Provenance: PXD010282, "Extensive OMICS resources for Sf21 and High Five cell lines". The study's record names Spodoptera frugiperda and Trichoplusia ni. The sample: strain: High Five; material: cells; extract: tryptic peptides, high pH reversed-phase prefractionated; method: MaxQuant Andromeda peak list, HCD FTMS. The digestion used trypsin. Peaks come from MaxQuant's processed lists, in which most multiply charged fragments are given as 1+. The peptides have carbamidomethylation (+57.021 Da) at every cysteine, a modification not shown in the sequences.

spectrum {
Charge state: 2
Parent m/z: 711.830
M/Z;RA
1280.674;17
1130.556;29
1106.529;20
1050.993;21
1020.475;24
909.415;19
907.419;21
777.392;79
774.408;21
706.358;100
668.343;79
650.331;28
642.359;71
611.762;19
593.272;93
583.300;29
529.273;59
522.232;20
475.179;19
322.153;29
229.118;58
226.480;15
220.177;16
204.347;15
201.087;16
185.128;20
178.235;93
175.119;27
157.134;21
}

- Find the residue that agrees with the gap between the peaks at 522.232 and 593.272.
  The distance between the peaks is 71.040, which fits the residue mass of alanine (A), 71.037.

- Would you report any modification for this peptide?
  Reportable modification: yes; oxidation on M12.

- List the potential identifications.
  1. LDSSDQALAAEM[Oxidation]R (prob. 99%)

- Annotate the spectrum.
  175.12 [y1], 229.12 [b2], 322.15 [y2], 522.23 [y4], 529.27 [y5-CH4SO], 593.27 [y5], 642.36 [y6-CH4SO], 706.36 [y6], 777.39 [y7], 1020.48 [y9]

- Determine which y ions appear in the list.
  y1, y2, y4, y5, y6, y7 and y9.

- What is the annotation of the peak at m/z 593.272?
  Ion: y5. m/z: 593.272. Corresponds to the last 5 residues (AAEMR), charge 1+.

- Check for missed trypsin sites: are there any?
  Zero missed sites.

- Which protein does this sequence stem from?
  Mushroom body large-type Kenyon cell-specific protein 1 isoform X1 (LOC118270242, A0A9R0EYJ2, Spodoptera frugiperda), residues 686 to 698; the same sequence is also encoded elsewhere (other genes: 2).